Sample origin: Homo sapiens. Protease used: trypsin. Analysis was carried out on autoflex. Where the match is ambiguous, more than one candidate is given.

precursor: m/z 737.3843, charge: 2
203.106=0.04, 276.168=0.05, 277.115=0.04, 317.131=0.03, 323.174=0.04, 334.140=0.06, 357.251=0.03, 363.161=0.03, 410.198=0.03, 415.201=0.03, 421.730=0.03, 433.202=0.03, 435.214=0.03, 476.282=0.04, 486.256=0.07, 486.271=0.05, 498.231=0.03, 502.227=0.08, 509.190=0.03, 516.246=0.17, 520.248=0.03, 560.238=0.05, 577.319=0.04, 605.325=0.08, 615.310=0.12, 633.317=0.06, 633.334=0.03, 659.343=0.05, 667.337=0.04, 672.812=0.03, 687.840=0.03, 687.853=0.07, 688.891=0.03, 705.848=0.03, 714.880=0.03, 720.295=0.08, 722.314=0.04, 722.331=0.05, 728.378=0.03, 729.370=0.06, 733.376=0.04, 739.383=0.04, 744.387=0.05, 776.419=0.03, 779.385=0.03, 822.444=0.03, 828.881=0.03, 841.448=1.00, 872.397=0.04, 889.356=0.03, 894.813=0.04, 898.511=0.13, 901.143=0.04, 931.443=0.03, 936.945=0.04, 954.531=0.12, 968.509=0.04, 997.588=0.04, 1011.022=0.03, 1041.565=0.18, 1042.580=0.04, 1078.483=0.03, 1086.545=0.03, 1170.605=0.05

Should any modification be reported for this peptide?
No modifications to list.

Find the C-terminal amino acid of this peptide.
R, arginine.

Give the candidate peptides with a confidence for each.
VGFESLPDQLVNR (prob. 0.99)

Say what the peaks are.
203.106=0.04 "?", 276.168=0.05 "a_3", 277.115=0.04 "internal FE", 317.131=0.03 "?", 323.174=0.04 "?", 334.140=0.06 "internal GFE", 357.251=0.03 "?", 363.161=0.03 "?", 410.198=0.03 "?", 415.201=0.03 "b_4-18", 421.730=0.03 "?", 433.202=0.03 "b_4", 435.214=0.03 "?", 476.282=0.04 "?", 486.256=0.07 "?", 486.271=0.05 "?", 498.231=0.03 "?", 502.227=0.08 "b_5-18", 509.190=0.03 "?", 516.246=0.17 "?", 520.248=0.03 "b_5", 560.238=0.05 "?", 577.319=0.04 "?", 605.325=0.08 "a_6", 615.310=0.12 "b_6-18", 633.317=0.06 "b_6", 633.334=0.03 "?", 659.343=0.05 "y_11^2+", 667.337=0.04 "internal PDQLVN", 672.812=0.03 "?", 687.840=0.03 "?", 687.853=0.07 "y_12^2+", 688.891=0.03 "?", 705.848=0.03 "?", 714.880=0.03 "?", 720.295=0.08 "?", 722.314=0.04 "?", 722.331=0.05 "?", 728.378=0.03 "p-18^2+", 729.370=0.06 "?", 733.376=0.04 "?", 739.383=0.04 "?", 744.387=0.05 "y_6", 776.419=0.03 "?", 779.385=0.03 "?", 822.444=0.03 "?", 828.881=0.03 "?", 841.448=1.00 "y_7", 872.397=0.04 "?", 889.356=0.03 "?", 894.813=0.04 "?", 898.511=0.13 "?", 901.143=0.04 "?", 931.443=0.03 "?", 936.945=0.04 "?", 954.531=0.12 "y_8", 968.509=0.04 "?", 997.588=0.04 "?", 1011.022=0.03 "?", 1041.565=0.18 "y_9", 1042.580=0.04 "?", 1078.483=0.03 "?", 1086.545=0.03 "b_10", 1170.605=0.05 "y_10"